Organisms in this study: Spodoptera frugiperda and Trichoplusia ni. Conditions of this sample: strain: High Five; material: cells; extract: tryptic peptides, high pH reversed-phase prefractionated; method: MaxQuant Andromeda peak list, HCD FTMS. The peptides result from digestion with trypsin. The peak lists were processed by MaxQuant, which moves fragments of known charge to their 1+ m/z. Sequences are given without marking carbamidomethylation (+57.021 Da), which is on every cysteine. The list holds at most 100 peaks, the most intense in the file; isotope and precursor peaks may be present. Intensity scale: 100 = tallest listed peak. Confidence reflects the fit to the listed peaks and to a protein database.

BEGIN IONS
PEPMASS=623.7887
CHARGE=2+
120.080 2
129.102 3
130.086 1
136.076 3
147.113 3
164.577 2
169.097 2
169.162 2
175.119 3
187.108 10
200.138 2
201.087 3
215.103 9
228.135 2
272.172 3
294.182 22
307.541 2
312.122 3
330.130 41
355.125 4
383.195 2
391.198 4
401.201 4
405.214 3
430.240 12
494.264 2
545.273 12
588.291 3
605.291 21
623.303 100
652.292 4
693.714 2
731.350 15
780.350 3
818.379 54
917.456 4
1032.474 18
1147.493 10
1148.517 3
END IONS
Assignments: 175.119 (y1), 187.108 (a2), 215.103 (b2), 272.172 (y2), 312.122 (b3-H2O), 330.130 (b3), 430.240 (y4), 545.273 (y5), 731.350 (y6), 818.379 (y7), 917.456 (y8), 1032.474 (y9), 1147.493 (y10)
Assignment: VDDVSWDASPR - 99%
PTMs: none | Monoisotopic mass: 1245.5626 Da | Mass error: +0.2 ppm | Explained intensity: 49% | Cleavages seen: 9 of 10 | Source protein: Piwi-like protein Siwi (LOC113497222, A0A7E5VWI4) | Residues: 361-371 | Order taken from the database: A8-S9